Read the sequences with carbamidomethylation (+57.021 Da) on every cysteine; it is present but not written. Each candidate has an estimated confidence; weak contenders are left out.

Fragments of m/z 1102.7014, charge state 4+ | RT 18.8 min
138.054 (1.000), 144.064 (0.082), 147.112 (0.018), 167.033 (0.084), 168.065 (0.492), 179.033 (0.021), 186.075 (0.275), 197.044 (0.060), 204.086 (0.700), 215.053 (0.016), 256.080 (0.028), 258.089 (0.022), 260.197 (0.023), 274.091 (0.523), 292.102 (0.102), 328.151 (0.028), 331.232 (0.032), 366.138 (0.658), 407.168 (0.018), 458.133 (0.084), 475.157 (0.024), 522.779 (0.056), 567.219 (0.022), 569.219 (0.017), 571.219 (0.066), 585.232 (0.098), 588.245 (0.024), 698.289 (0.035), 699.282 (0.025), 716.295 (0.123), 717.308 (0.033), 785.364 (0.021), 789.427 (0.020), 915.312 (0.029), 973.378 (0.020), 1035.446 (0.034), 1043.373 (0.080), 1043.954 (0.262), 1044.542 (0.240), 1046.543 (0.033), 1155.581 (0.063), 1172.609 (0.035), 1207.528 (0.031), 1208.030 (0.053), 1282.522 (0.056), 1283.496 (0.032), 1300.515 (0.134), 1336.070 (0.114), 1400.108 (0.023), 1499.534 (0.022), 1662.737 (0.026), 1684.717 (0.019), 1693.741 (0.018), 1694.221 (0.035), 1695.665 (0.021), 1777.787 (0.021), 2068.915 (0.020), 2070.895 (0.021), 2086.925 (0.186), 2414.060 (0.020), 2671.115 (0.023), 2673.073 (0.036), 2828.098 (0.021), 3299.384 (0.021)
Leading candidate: QACDLQPCPTEPPDDSCQDQPGTNCALAIK and O-linked sugar of composition HexNAc2Hex2NeuAc1 (+1021.360 Da), position not fixed by the fragments
Estimated confidence: 0.90
Precursor neutral mass: 4406.776 Da
Marked peaks:
138.054	ox HexNAc fragment
144.064	ox HexNAc fragment
147.112	y1
168.065	ox HexNAc-2H2O
186.075	ox HexNAc-H2O
204.086	ox HexNAc
258.089	internal PC
260.197	y2
274.091	ox NeuAc-H2O
292.102	ox NeuAc
328.151	internal PTE
331.232	y3
366.138	ox HexHexNAc
458.133	b4-NH3
475.157	b4
522.779	y10(2+)
571.219	b5-NH3
585.232	internal PCPTE
588.245	b5
698.289	b6-H2O
699.282	b6-NH3
716.295	b6
789.427	y7
973.378	b8
1035.446	y19-NH3(2+)
1043.954	y19(2+)
1044.542	y10
1155.581	y11-NH3
1172.609	y11
1207.528	y22(2+)
1208.030	y22(2+) isotope
1282.522	b11-H2O
1283.496	b11-NH3
1300.515	b11
1336.070	y24(2+)
1400.108	y25(2+)
1662.737	y15
1693.741	Y0(2+)
1777.787	y16
2068.915	y19-H2O
2086.925	y19
2414.060	y22
2671.115	y24

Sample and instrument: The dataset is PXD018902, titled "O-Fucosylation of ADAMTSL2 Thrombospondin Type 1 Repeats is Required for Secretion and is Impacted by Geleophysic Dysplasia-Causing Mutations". The sample derives from Mus musculus. Sample conditions: strain: HEK293T (expression host); material: purified recombinant ADAMTSL2-Myc-6xHis protein. Enzyme: trypsin. Data were collected with HCD fragmentation on Q Exactive.